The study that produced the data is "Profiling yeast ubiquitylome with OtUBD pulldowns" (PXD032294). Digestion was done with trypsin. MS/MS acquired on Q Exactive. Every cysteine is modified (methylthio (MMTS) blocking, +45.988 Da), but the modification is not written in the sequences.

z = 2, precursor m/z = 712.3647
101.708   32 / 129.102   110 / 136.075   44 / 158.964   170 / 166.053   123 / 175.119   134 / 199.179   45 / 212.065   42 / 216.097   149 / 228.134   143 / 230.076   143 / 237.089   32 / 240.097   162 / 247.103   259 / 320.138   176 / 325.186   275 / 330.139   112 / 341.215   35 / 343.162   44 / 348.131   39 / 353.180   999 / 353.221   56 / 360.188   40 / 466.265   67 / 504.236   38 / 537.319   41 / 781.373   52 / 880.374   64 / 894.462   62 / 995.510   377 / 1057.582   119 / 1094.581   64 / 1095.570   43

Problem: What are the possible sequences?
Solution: TNNVTLEDFSKR, 0.99

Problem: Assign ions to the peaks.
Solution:
- y1, 175.119
- b2, 216.097
- b3, 330.139
- y4, 537.319
- y6, 781.373
- y7, 894.462
- y8, 995.510
- y9, 1094.581